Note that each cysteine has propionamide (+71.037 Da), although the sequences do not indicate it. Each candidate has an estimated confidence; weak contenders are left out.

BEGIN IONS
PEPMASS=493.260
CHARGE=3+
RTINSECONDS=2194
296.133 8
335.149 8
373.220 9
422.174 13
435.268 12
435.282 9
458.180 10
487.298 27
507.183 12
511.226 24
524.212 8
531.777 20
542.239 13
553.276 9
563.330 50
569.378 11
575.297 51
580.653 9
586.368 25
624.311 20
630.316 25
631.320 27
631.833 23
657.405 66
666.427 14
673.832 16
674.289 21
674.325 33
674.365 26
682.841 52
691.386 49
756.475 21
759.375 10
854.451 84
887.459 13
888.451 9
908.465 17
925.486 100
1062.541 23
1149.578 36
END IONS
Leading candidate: LSQSHAYQQFLR
Estimated confidence: confident, 99%
Runners-up: n/a
Modified residues: none
Molecular formula: C66H100N20O19
Calculated mass: 1476.7474 Da
Share of listed intensity explained: 62%
Backbone bonds with an ion: 8 of 11
Source protein: Spectrin beta chain, non-erythrocytic 1 (SPTBN1, Q01082)
Position in protein: 1165-1176
Protein's organism: Homo sapiens
Peptide ends: one end was not made by the enzyme
Marked peaks:
y7: 925.486
y6: 854.451
y11²⁺: 682.841
y9²⁺: 575.297
y4: 563.330
y5: 691.386
y9: 1149.578
y11-NH3²⁺: 674.325
y5-NH3: 674.365
y10-H2O²⁺: 630.316
y8: 1062.541
y8²⁺: 531.777
b6: 624.311
y7-NH3: 908.465
y11-H2O²⁺: 673.832
y3: 435.268
b5: 553.276
int. SHA: 296.133

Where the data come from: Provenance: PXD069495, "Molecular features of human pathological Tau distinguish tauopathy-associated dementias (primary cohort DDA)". The sample comes from Homo sapiens. Experimental condition: material: cerebral cortex; clinical group: chronic traumatic encephalopathy; extract: sarkosyl-insoluble fraction. The digest was prepared with trypsin. Instrument = timsTOF Pro.